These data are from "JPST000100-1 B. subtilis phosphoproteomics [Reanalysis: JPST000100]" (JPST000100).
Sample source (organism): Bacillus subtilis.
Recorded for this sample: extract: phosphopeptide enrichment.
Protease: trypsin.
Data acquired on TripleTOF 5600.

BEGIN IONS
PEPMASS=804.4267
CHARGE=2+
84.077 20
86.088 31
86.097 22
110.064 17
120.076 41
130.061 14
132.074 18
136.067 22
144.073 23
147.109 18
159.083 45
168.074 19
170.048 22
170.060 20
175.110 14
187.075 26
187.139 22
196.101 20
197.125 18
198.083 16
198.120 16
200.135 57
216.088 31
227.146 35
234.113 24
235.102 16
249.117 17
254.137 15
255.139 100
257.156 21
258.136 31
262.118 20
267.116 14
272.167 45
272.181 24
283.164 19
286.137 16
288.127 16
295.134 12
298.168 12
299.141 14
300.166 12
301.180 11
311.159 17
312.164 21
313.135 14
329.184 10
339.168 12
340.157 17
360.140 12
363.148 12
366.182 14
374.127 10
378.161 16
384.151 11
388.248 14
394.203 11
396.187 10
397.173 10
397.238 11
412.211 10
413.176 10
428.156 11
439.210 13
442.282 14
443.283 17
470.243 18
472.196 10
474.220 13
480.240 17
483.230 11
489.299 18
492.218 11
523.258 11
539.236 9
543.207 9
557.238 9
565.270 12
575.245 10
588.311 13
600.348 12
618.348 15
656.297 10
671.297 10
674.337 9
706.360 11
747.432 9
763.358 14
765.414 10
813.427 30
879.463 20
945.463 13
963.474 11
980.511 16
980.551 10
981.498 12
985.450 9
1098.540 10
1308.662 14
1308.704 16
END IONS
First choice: WLGGTLTNFETIQK
Estimated confidence: probable
Error: +2.1 ppm
Precursor neutral mass: 1606.839 Da
Residues the ladder does not order: W1-L2, G3-L6, I12-K14
What each peak is: 388.248 (y3), 489.299 (y4), 618.348 (y5), 765.414 (y6), 879.463 (y7), 980.511 (y8), 1308.662 (y12), 300.166 (b2), 963.474 (y8-NH3), 272.181 (a2), 86.097 (immonium L/I)